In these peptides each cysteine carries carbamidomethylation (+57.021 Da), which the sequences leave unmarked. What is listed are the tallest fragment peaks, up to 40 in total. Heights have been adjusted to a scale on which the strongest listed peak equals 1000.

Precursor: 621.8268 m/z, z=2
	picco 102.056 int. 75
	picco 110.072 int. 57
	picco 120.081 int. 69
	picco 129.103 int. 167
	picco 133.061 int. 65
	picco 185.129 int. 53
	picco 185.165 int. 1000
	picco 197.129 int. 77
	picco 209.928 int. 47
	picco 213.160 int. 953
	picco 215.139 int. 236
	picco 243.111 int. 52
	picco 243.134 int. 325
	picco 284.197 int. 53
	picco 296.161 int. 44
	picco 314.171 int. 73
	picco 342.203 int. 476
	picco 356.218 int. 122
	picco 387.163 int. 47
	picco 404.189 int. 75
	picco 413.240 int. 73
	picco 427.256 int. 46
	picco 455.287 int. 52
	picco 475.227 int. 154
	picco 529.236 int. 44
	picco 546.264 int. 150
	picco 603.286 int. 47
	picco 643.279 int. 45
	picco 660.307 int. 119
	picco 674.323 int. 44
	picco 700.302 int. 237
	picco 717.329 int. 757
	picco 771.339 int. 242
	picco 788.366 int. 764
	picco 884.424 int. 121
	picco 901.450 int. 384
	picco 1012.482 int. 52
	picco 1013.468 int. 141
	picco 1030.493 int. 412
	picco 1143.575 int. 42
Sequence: VLELAGNAARDN, probability 99%
Modifications: none
Theoretical neutral mass: 1241.6364 Da
Precursor error: +2.1 ppm
Backbone bonds with an ion: 10 of 11
Precursor neutral mass: 1241.639 Da
Ion assignments: 102.056 [Imm-E], 133.061 [y1], 185.129 [int. LA], 185.165 [a2], 213.160 [b2], 215.139 [int. LE-CO], 243.111 [int. AGN], 243.134 [int. LE], 296.161 [int. ELA-H2O], 314.171 [int. ELA], 342.203 [b3], 356.218 [int. LEL], 387.163 [y3-NH3], 404.189 [y3], 427.256 [int. LELA], 455.287 [b4], 475.227 [y4], 529.236 [y5-NH3], 546.264 [y5], 643.279 [y6-NH3], 660.307 [y6], 700.302 [y7-NH3], 717.329 [y7], 771.339 [y8-NH3], 788.366 [y8], 884.424 [y9-NH3], 901.450 [y9], 1012.482 [y10-H2O], 1013.468 [y10-NH3], 1030.493 [y10], 1143.575 [y11]

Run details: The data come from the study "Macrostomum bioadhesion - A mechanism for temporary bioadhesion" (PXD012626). Sampled organism(s): Macrostomum lignano. The study identifies the proteins behind temporary adhesion in the flatworm Macrostomum lignano. Adhesive footprints from intact and tail-amputated worms, deglycosylated tail tissue, and lectin PNA pull-downs with blocked-lectin controls were analysed by LC-MS/MS after digestion with different proteases. Sample conditions: strain: DV1; material: tail tissue; extract: deglycosylated. Digestion was done with Lys-N. Measured on Q Exactive (HCD).